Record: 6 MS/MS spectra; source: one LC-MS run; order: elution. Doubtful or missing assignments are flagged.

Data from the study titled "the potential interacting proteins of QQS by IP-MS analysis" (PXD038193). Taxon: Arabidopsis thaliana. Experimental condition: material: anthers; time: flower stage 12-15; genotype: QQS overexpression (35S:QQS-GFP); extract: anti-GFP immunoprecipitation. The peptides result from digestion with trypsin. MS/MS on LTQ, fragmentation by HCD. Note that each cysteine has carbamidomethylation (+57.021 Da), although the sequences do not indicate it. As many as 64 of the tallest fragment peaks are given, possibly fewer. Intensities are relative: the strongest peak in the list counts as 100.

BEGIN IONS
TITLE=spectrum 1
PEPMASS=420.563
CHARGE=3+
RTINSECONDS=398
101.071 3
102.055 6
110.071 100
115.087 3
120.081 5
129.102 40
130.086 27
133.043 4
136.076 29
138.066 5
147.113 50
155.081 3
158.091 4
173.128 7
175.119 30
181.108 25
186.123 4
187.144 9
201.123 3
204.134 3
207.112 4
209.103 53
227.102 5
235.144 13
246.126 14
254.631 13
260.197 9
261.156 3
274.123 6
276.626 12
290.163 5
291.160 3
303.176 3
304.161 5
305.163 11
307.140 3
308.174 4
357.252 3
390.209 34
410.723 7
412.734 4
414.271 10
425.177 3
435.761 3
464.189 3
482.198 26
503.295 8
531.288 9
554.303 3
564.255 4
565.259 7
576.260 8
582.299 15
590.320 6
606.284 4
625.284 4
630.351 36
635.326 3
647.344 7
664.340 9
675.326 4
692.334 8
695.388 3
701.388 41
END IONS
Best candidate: KKPEEGSISQR at M+1, high, 99%
Annotated peaks:
b2²⁺ 129.10
y3 390.21
y1 175.12
y4 503.30
y6 647.34
imm. E 102.06
y5 590.32
y1-NH3 158.09
y2 303.18
imm. Q 101.07

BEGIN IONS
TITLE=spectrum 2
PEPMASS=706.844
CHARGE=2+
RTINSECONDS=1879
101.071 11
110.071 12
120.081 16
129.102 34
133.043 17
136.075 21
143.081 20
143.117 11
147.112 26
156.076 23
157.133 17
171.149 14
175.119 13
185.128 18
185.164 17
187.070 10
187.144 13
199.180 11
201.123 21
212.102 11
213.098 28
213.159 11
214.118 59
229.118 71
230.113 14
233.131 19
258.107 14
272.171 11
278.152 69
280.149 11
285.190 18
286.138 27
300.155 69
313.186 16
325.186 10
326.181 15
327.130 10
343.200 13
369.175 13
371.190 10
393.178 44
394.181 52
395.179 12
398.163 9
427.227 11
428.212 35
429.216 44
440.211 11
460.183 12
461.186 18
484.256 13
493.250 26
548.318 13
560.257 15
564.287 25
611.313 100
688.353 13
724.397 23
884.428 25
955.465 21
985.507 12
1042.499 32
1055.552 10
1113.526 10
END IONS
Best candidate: LDAASACLPSTLGH, high, 99%
Annotated peaks:
y6 611.31
b2 229.12
b3 300.16
y10 1042.50
y2 213.10
int PST 286.14
y8 884.43
y7 724.40
y1 156.08
y9 955.47
a2 201.12
imm. C(cam) 133.04
y3 326.18
int AAS 230.11
int DAA 258.11
imm. H 110.07
int AAS-H2O 212.10
y4 427.23
b5-H2O 440.21
b4 371.19
y11 1113.53

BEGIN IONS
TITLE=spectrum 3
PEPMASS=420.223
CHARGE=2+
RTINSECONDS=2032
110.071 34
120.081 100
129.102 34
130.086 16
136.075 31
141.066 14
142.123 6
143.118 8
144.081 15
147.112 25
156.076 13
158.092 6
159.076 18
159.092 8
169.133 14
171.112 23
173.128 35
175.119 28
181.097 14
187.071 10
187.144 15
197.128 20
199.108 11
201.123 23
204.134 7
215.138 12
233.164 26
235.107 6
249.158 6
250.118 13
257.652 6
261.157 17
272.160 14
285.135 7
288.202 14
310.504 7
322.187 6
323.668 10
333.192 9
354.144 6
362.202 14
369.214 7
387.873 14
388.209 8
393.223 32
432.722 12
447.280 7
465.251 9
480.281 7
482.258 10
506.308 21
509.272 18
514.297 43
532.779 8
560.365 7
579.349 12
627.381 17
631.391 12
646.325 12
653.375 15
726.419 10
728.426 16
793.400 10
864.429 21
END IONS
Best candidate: ADFIAFR, fairly high, 85%
Annotated peaks:
imm. F 120.08
y3 393.22
y1 175.12
y4 506.31
a2 159.08
y5 653.38
b2 187.07
y2 322.19
y1-NH3 158.09

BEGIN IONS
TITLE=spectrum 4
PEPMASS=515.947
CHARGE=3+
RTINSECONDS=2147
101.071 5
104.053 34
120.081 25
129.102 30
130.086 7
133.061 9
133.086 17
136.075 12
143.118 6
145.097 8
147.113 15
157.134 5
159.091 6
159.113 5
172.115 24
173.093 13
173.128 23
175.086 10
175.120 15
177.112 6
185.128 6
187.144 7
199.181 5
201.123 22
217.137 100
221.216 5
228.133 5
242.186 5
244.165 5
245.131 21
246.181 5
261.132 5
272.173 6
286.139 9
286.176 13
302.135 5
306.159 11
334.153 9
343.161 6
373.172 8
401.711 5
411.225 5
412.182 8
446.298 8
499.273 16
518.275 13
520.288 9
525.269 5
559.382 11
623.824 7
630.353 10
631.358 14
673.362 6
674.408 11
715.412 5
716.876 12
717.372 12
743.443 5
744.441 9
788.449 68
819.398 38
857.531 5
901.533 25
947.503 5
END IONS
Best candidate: ISVDALKPSDTFPR, high, 99%
Annotated peaks:
y7 819.40
imm. F 120.08
a2 173.13
b2 201.12
y1 175.12
y13²⁺ 13C 717.37
y13²⁺ 716.88
y4 520.29
y11²⁺ 623.82
y2 272.17
y12²⁺ 673.36
y8 947.50

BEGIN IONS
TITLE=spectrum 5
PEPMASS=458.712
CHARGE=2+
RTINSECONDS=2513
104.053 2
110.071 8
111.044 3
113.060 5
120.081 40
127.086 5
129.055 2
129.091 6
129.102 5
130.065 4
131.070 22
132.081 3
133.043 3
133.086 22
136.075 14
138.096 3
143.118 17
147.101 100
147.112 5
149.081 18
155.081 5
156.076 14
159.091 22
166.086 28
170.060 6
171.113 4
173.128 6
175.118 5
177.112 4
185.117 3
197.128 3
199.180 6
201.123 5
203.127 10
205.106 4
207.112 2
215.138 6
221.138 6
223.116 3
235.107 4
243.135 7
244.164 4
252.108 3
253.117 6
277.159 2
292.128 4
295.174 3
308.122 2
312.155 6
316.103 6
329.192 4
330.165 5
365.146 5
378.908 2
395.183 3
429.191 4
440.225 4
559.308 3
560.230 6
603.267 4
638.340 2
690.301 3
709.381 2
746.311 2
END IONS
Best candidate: GLWMLCH, medium, 75%
Annotated peaks:
imm. W 159.09
a2 143.12
y1 156.08
imm. H 110.07
y2 316.10
y4 560.23
a3 329.19
b2 171.11
y3 429.19
imm. C(cam) 133.04
y5 746.31
imm. M 104.05

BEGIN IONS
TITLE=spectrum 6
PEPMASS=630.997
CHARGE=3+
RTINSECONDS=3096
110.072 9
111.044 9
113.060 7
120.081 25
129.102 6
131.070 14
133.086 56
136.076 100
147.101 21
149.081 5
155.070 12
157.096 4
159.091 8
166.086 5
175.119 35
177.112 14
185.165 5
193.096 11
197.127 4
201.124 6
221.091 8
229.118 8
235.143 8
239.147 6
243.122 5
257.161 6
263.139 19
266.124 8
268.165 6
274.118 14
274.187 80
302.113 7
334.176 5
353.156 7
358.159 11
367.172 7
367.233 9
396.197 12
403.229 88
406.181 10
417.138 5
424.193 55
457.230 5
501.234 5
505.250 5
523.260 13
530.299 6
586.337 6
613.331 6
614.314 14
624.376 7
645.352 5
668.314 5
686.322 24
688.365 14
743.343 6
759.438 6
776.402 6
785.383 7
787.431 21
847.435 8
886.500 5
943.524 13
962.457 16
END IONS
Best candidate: YPVAVTGVVGYVGTGHAPF, high, 99%
Annotated peaks:
imm. Y 136.08
imm. F 120.08
y7 686.32
b8 787.43
y2 263.14
b7 688.37
b10 943.52
int PVAV 367.23
imm. H 110.07
int GHA 266.12
int GTGH 353.16
y8 785.38
int TGHA 367.17
b6-H2O 613.33
int PVA 268.17
a8 759.44
b5 530.30
y3 334.18
y7-H2O 668.31
y1 166.09
b9 886.50